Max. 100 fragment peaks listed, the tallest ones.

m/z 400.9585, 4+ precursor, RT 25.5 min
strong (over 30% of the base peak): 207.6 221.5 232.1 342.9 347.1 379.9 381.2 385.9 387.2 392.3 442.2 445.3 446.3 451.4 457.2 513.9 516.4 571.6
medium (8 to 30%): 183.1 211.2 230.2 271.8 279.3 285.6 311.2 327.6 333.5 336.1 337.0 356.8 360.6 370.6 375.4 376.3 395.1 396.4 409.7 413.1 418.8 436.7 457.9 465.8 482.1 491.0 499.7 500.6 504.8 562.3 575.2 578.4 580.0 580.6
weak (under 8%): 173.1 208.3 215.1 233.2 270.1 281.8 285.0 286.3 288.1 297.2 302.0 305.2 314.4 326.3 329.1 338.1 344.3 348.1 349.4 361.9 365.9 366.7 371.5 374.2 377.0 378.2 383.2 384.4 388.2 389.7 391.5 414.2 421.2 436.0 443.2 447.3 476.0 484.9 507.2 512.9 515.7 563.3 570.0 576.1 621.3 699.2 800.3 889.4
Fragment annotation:
232.1 → y2
347.1 → y3
446.3 → y4
575.2 → y5
288.1 → y5^2
356.8 → y6^2
392.3 → y7^2
465.8 → y8^2
516.4 → y9^2
387.2 → y10^3
442.2 → b1
221.5 → b1^2
285.6 → b2^2
336.1 → b3^2
409.7 → b4^2
889.4 → b5
445.3 → b5^2
513.9 → b6^2
342.9 → b6^3
578.4 → b7^2
385.9 → b7^3
329.1 → y3-18
504.8 → b6-18^2
396.4 → parent-18^4
443.2 → b1 M+1
447.3 → y4 M+1
576.1 → y5 M+1
Best hit: [TMTpro]-HQTFAHEVDGR [firm]
PTMs: a TMTpro tag on the N-terminus
Formula: C63[13C]7H106N20[15N]2O21
Calculated monoisotopic mass: 1599.8078 Da
Intensity explained: 50%
Backbone bonds with an ion: 9 of 10
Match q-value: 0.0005
Taxon: Homo sapiens

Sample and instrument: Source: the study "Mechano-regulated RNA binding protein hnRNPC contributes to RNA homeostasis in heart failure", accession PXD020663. Organism(s): Homo sapiens. The peptides result from digestion with trypsin. Note that the data were acquired on Orbitrap Fusion Lumos with CID fragmentation. MS2 resolution: low (0.5 m/z tolerance).